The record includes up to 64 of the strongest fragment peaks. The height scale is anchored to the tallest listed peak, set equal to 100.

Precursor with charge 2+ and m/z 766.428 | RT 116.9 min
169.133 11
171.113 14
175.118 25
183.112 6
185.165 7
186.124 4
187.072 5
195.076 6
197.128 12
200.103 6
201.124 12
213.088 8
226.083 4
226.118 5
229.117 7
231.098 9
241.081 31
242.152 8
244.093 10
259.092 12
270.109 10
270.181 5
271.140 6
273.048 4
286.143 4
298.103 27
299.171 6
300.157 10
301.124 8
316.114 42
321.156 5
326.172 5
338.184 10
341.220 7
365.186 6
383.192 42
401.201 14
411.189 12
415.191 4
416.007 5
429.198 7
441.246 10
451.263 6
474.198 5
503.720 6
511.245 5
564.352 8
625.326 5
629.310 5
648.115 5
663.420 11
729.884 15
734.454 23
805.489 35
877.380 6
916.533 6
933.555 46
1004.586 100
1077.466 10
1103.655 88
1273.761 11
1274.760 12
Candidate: EEGIVAQAAVLIYR (prob. 99%)
Mods: none | Matched intensity: 71% | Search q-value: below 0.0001 | Protein's organism: Cupriavidus metallidurans | Neutral mass: 1530.841 Da | Order not shown by the fragments: none
Fragment annotation:
- y1, 175.118
- y2, 338.184
- y3, 451.263
- y4, 564.352
- y5, 663.420
- y6, 734.454
- y7, 805.489
- y8, 933.555
- y9, 1004.586
- y10, 1103.655
- y12, 1273.761
- b2, 259.092
- b3, 316.114
- b4, 429.198
- y2-NH3, 321.156
- y8-NH3, 916.533
- b2-H2O, 241.081
- b3-H2O, 298.103
- b4-H2O, 411.189
- a2, 231.098
- a4, 401.201
- GI internal, 171.113
- EG internal, 187.072
- AQ internal, 200.103
- AAV internal, 242.152
- GIV internal, 270.181
- AQA internal, 271.140
- VAQ internal, 299.171
- EGI internal, 300.157
- GIVA internal, 341.220
- y12 13C, 1274.760

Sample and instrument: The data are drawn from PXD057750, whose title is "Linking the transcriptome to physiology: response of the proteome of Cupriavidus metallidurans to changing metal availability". The origin of the sample is Cupriavidus metallidurans CH34. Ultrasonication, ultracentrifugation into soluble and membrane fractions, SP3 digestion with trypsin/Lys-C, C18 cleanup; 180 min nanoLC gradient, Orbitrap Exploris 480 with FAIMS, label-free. Recorded for this sample: medium: Tris-buffered mineral salt medium with sodium gluconate. Protease used: trypsin. Fragmentation by HCD; spectra measured on Orbitrap Exploris 480.